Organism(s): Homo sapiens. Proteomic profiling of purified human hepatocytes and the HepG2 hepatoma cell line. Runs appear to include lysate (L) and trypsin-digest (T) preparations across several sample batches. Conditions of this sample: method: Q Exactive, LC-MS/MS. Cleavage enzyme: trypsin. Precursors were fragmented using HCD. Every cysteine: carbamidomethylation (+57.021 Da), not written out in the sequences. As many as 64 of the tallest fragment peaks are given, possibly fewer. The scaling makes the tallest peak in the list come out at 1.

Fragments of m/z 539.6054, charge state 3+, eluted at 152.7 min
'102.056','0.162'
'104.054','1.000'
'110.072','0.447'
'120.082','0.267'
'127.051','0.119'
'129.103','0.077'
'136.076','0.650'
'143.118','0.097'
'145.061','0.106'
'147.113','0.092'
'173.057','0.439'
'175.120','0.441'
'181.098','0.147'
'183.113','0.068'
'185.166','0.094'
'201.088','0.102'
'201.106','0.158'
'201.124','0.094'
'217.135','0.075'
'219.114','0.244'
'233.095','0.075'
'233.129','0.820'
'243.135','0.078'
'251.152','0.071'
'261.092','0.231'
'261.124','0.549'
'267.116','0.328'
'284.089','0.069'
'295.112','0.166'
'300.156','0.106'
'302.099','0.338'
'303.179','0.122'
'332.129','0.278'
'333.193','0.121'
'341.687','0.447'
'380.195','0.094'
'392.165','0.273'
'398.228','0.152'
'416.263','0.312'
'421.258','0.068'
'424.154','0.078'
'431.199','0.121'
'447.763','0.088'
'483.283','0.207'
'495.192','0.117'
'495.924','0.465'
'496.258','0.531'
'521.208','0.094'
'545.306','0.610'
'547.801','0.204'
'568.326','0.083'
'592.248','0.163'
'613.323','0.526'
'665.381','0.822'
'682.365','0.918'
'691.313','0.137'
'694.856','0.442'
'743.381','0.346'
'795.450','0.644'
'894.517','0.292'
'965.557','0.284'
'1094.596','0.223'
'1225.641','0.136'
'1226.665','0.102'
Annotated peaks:
175.120,y1
303.179,y2
416.263,y3
545.306,y4
682.365,y5
341.687,y5(2+)
795.450,y6
398.228,y6(2+)
894.517,y7
447.763,y7(2+)
965.557,y8
483.283,y8(2+)
1094.596,y9
547.801,y9(2+)
1225.641,y10
613.323,y10(2+)
694.856,y11(2+)
743.381,y12(2+)
495.924,y12(3+)
392.165,b3
201.106,a2
201.088,EA internal
233.095,ME-CO internal
233.129,PY-CO internal
243.135,EI internal
251.152,IH internal
261.092,ME internal
261.124,PY internal
267.116,YM-CO internal
295.112,YM internal
300.156,EAV internal
332.129,MEA internal
380.195,IHE internal
421.258,AVIH internal
424.154,YME internal
431.199,MEAV internal
495.192,YMEA internal
521.208,PYME internal
592.248,PYMEA internal
691.313,PYMEAV internal
102.056,immonium E
104.054,immonium M
110.072,immonium H
136.076,immonium Y
496.258,y12(3+) isotope
Likeliest peptide: MPYMEAVIHEIQR
Probability correct: 99%
Modifications: none
Molecular formula: C71H113N19O20S2
Calculated mass: 1615.7851 Da
Share of listed intensity explained: 80%
Bonds covered: 12 of 12
Precursor neutral mass: 1615.794 Da
Stretches of unproven order: none